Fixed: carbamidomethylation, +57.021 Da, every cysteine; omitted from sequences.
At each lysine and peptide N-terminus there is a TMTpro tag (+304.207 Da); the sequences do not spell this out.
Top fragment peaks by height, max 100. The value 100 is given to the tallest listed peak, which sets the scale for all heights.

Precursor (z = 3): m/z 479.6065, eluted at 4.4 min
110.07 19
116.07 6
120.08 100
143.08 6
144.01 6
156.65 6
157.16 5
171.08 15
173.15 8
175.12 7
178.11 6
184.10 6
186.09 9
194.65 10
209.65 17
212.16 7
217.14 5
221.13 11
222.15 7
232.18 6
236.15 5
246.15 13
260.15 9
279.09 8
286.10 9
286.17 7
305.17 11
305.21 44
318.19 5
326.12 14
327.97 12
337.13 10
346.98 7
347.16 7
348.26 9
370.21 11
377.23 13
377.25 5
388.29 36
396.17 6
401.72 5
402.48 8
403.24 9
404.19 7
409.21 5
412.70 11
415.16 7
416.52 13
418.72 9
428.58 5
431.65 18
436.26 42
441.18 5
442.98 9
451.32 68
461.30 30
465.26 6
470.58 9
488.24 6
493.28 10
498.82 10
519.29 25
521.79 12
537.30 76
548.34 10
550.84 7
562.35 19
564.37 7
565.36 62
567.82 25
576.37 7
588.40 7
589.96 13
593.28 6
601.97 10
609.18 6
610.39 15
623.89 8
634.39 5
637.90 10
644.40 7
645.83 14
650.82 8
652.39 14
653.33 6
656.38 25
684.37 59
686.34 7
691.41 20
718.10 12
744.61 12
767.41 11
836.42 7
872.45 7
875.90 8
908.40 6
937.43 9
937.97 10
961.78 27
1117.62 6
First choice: MTFTSNK
Est. probability: 99%
Molecular formula: C51[13C]14H107N11[15N]4O18S | Mass error: -0.9 ppm | Backbone bonds with an ion: 6 of 6 | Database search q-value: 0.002 | Precursor neutral mass: 1435.798 Da
Explained peaks:
| m/z | ion |
|---|---|
| 120.08 | immonium F |
| 305.21 | whole tag |
| 318.19 | y3-NH3(2+) |
| 377.23 | y4(2+) |
| 436.26 | b1 |
| 451.32 | y1 |
| 519.29 | b2-H2O |
| 537.30 | b2 |
| 548.34 | y2-NH3 |
| 565.36 | y2 |
| 634.39 | y3-H2O |
| 652.39 | y3 |
| 656.38 | a3 |
| 684.37 | b3 |
| 767.41 | b4-H2O |
| 872.45 | b5 |

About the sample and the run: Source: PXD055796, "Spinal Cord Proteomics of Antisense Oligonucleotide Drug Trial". The sample was prepared from Homo sapiens. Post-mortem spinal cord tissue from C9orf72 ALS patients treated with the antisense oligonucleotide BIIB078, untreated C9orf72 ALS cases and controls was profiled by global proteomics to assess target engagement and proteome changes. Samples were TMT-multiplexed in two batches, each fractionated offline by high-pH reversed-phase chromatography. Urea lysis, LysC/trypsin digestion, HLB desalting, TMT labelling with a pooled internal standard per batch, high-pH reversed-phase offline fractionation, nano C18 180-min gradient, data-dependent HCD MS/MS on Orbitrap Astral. Conditions of this sample: run type: fraction series; material: spinal cord tissue; extract: high-pH reversed-phase peptide fraction; fraction: 25. Proteolysis was carried out with trypsin. Fragmentation was carried out by HCD, with Orbitrap Astral as the instrument.